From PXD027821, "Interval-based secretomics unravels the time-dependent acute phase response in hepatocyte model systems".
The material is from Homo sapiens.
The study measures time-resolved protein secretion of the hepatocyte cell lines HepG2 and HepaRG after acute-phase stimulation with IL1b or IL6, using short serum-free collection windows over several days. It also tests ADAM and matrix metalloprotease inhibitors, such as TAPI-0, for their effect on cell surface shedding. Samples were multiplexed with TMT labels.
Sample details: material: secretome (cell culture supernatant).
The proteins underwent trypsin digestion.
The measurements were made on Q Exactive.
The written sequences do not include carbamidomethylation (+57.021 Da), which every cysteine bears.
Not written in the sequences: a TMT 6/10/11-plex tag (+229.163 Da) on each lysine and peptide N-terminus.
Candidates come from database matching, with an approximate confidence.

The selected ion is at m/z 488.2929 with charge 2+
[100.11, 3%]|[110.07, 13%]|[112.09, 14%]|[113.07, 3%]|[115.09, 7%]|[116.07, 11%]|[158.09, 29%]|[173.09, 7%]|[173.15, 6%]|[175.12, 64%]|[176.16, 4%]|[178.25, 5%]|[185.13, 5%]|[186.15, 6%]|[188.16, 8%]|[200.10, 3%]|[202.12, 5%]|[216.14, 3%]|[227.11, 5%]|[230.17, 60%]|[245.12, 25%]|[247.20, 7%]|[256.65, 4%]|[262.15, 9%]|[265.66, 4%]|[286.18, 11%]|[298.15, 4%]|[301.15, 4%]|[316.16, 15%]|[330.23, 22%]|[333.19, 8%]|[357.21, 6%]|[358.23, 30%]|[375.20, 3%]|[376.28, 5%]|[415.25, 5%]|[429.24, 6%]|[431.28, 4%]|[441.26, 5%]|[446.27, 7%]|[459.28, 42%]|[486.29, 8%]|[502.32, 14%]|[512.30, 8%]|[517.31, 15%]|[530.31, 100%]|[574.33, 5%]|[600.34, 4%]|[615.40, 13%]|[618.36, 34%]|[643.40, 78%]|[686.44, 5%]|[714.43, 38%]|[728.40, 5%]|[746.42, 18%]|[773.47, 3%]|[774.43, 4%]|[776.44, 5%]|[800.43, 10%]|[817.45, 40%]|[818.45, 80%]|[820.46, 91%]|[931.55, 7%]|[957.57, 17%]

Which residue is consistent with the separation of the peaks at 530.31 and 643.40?
Subtraction gives 113.09, which matches the residue mass of leucine or isoleucine (L/I) (113.08).

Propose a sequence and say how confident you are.
QTALASR (firm)

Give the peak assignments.
112.09 (immonium R-NH3), 158.09 (y1-NH3), 173.09 (int(TA)), 175.12 (y1), 185.13 (int(AL)), 230.17 (whole tag), 245.12 (y2-NH3), 262.15 (y2), 286.18 (int(TAL)), 316.16 (y3-NH3), 330.23 (a1), 333.19 (y3), 357.21 (int(TALA)), 358.23 (b1), 429.24 (y4-NH3), 431.28 (a2), 441.26 (b2-H2O), 446.27 (y4), 459.28 (b2), 502.32 (a3), 512.30 (b3-H2O), 517.31 (y5), 530.31 (b3), 600.34 (y6-H2O), 615.40 (a4), 618.36 (y6), 643.40 (b4), 686.44 (a5), 714.43 (b5)

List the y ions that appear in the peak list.
y1, y2, y3, y4, y5 and y6.

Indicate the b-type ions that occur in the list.
b1, b2, b3, b4 and b5.

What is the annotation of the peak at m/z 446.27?
m/z 446.27 represents y4, namely the last 4 residues (LASR), charge 1+.